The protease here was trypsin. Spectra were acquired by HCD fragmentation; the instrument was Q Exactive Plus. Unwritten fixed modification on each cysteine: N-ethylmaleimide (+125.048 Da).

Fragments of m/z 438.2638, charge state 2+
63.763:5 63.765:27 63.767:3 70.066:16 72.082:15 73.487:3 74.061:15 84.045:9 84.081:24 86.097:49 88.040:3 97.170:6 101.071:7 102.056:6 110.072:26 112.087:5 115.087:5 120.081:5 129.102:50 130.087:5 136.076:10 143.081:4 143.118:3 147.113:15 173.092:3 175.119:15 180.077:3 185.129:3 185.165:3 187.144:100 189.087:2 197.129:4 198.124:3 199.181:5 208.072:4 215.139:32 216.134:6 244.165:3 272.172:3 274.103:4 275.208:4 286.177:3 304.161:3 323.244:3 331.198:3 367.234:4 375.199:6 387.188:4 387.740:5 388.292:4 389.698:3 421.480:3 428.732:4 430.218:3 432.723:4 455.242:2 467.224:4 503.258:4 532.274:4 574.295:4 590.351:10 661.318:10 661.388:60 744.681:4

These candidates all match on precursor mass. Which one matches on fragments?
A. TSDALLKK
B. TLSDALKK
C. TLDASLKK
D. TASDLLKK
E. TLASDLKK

Option E.

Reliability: confident
Matched peaks:
- y1 +K, 147.113
- y2 +K, 275.208
- y3 +L, 388.292
- y5 +SD, 590.351
- y6 +A, 661.388
- y6++, 331.198
- y7++ +L, 387.740
- b2 +TL, 215.139
- b3 +A, 286.177
- y1-H2O, 129.102
- y1-NH3, 130.087
- b2-H2O, 197.129
- a1, 74.061
- a2, 187.144
- internal-LA, 185.129
- internal-ASD, 274.103
- internal-LASD, 387.188
- imm K-NH3, 84.081
- imm L/I, 86.097
- imm D, 88.040